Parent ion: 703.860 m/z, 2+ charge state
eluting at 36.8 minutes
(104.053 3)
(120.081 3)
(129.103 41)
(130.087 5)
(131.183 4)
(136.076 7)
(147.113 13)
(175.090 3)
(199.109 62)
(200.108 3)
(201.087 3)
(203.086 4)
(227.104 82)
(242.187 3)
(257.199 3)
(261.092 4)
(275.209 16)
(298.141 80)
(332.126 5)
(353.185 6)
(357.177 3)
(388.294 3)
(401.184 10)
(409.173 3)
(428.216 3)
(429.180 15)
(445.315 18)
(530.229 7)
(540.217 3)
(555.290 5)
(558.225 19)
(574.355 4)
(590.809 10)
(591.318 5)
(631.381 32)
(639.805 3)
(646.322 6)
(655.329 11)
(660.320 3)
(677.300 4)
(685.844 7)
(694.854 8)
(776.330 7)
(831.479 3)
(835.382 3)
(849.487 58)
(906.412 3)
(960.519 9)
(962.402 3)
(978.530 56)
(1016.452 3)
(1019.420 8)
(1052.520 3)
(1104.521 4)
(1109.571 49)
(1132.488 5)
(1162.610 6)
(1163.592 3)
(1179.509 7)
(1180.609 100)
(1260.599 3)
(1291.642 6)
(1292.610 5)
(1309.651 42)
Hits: {"PEAMEFAGEGLKK": "99%"}
PTMs: none
Calculated mass: 1405.6912 Da
Bond coverage: 11 of 12
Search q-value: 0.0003
Protein match: Carbon monoxide dehydrogenase (SAMN02745219_00985, A0A1M6DNM0)
Position in protein: 511-523
Neutral mass: 1405.705 Da
Cleavage: one end was not made by the enzyme
Order not shown by the fragments: F6-A7
Fragment matches: [(147.113, "y1"), (275.209, "y2"), (388.294, "y3"), (445.315, "y4"), (574.355, "y5"), (631.381, "y6"), (849.487, "y8"), (978.530, "y9"), (1109.571, "y10"), (555.290, "y10++"), (1180.609, "y11"), (590.809, "y11++"), (1309.651, "y12"), (655.329, "y12++"), (227.104, "b2"), (298.141, "b3"), (429.180, "b4"), (558.225, "b5"), (776.330, "b7"), (962.402, "b9"), (1019.420, "b10"), (1260.599, "b12"), (129.103, "y1-H2O"), (130.087, "y1-NH3"), (257.199, "y2-H2O"), (831.479, "y8-H2O"), (960.519, "y9-H2O"), (1163.592, "y11-NH3"), (1291.642, "y12-H2O"), (646.322, "y12-H2O++"), (540.217, "b5-H2O"), (199.109, "a2"), (401.184, "a4"), (530.229, "a5"), (694.854, "p-H2O++"), (175.090, "internal AM-CO"), (201.087, "internal EA"), (203.086, "internal AM"), (242.187, "internal LK"), (261.092, "internal ME"), (332.126, "internal EAM"), (357.177, "internal GEGL"), (104.053, "Imm-M"), (120.081, "Imm-F")]

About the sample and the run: Sampled organism(s): Desulfofundulus sp. TPOSR. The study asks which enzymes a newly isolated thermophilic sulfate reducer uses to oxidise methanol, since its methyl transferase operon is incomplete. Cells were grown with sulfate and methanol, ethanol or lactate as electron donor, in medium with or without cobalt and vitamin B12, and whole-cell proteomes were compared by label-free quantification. The sample: strain: TPOSR (DSM 110707); genome: GCF_011393055.1; material: cells; treatment: lactate (20 mM) as electron donor; time: mid-exponential phase. Digested with trypsin. Acquisition: HCD on Orbitrap Exploris 480.